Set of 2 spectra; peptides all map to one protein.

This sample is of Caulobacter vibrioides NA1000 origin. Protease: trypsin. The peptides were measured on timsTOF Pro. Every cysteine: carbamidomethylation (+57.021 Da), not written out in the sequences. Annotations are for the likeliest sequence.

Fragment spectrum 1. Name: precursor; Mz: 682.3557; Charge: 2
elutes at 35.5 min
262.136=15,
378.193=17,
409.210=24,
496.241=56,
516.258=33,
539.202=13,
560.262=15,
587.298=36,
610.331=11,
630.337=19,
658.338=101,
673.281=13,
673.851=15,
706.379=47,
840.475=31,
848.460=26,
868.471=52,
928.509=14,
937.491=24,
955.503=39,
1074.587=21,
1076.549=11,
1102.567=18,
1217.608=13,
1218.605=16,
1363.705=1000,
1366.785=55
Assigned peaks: {"262.14": "y2", "409.21": "y3", "496.24": "y4", "706.38": "y6", "848.46": "y8", "1076.55": "y10", "516.26": "b4", "587.30": "b5", "658.34": "b6", "378.19": "b7^2", "868.47": "b8", "955.50": "b9", "1102.57": "b10", "1217.61": "b11", "937.49": "b9-18", "630.34": "a6", "840.48": "a8", "673.85": "prec-17^2", "1363.71": "prec", "1218.61": "b11 13C"}
Candidate: MRLDAAPLSFDK [99%]

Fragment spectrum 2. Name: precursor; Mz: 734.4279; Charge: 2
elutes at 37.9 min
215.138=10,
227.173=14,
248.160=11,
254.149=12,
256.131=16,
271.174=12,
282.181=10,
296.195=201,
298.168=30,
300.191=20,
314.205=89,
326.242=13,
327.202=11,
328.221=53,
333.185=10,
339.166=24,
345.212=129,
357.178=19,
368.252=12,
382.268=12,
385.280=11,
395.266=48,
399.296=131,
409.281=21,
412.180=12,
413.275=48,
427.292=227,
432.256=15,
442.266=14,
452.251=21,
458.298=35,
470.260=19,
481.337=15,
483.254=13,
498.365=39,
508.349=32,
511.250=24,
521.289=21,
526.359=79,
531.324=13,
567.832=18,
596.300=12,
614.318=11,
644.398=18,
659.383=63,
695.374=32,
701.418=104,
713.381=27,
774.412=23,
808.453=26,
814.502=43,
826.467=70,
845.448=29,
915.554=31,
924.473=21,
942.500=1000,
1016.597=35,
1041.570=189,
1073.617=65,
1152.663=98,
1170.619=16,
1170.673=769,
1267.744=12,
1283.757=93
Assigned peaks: {"333.19": "y3", "432.26": "y4", "531.32": "y5", "659.38": "y6", "774.41": "y7", "845.45": "y8", "942.50": "y9", "1041.57": "y10", "521.29": "y10^2", "1267.74": "y12", "314.21": "b3", "427.29": "b4", "526.36": "b5", "296.20": "b3-18", "409.28": "b4-18", "508.35": "b5-18", "399.30": "a4", "498.37": "a5", "215.14": "int(TL)", "326.24": "int(LIV)", "327.20": "int(QVV)", "328.22": "int(TLI)", "412.18": "int(PADQ)", "511.25": "int(PADQV)"}
Candidate: VTLIVPADQVVSAR [99%]
Apparently also in the isolation window: ANIPGTTLGSVLPTK/2 at m/z 734.92, with y2 248.16, y3 345.21, y4 458.30, y6 644.40, y7 701.42, y8 814.50, y9 915.55, y10 1016.60, y11 1073.62, y12 1170.67, y13 1283.76

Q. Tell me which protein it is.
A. Polyferredoxin protein fixG (fixG, A0A0H3C861).

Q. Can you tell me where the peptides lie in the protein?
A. MRLDAAPLSFDK (158-169), VTLIVPADQVVSAR (441-454).

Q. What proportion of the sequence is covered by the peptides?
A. Residues covered: 26; residues in the protein: 496; coverage: 5%.